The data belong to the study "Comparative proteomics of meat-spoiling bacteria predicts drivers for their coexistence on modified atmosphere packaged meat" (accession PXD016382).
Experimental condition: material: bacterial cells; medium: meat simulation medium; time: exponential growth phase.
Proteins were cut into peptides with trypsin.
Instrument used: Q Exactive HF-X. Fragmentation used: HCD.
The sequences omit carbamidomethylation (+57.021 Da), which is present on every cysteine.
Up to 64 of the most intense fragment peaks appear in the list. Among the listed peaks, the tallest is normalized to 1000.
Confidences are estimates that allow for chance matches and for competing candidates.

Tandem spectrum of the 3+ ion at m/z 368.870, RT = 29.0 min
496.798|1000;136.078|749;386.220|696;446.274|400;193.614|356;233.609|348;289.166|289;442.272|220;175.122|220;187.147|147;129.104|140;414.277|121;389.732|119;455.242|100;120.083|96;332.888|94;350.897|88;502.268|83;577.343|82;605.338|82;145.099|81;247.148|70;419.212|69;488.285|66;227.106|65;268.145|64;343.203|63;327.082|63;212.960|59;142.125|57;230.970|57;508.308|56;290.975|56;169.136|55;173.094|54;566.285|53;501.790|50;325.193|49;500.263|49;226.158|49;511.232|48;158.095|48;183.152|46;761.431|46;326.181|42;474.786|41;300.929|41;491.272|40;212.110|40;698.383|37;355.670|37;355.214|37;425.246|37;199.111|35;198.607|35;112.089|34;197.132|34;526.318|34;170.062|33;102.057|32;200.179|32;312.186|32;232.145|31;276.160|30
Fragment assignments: 175.122 (y(1)) | 232.145 (y(2)) | 289.166 (y(3)) | 386.220 (y(4)) | 193.614 (y(4)^2+) | 500.263 (y(5)) | 343.203 (b(3)) | 442.272 (b(4)) | 605.338 (b(5)) | 158.095 (y(1)-17) | 325.193 (b(3)-18) | 425.246 (b(4)-17) | 200.179 (a(2)) | 414.277 (a(4)) | 577.343 (a(5)) | 112.089 (imm R-17) | 136.078 (imm Y)
Suggested sequence: KVDVYNPGGR 99%
Protein: Diaminopimelate epimerase (dapF, A0A1D2LWM3); Residues: 249-258; Protein's organism: Brochothrix thermosphacta; Order not fixed by the main ion series: K1-D3